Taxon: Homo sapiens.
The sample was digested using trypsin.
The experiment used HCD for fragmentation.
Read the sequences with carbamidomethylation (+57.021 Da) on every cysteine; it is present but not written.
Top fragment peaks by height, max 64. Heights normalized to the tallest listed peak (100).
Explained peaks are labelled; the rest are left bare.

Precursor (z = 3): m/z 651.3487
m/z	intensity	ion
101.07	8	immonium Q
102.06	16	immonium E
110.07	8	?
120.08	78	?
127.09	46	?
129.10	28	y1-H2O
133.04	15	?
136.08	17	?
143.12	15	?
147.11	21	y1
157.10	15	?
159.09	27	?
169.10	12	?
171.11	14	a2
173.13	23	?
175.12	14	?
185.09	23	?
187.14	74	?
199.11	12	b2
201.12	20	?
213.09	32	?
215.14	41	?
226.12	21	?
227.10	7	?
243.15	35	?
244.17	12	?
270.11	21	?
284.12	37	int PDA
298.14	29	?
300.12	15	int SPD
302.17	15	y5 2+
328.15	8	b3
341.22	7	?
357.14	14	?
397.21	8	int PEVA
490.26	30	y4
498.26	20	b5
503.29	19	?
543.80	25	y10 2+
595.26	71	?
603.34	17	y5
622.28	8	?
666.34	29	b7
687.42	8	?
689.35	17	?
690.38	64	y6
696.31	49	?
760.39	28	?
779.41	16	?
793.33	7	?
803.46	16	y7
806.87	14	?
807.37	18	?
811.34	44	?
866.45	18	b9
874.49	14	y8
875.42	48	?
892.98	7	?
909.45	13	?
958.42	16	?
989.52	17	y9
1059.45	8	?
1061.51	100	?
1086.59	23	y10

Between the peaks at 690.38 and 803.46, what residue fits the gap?
The spacing comes out at 113.08. That corresponds to leucine or isoleucine (L/I), residue mass 113.08.

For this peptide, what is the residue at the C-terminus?
Lysine (K)

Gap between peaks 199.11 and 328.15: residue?
The distance between the peaks is 129.04, which fits the residue mass of glutamate (E), 129.04.

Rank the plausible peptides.
TPEVAPALSPDALSISQQK (near certain, 99%)
Apparently also in the isolation window: TLSPGDSFSTFDTPYCR (3+), giving 175.12 is y1; 215.14 is b2; 595.26 is y4; 696.31 is y5; 811.34 is y6; 1059.45 is y8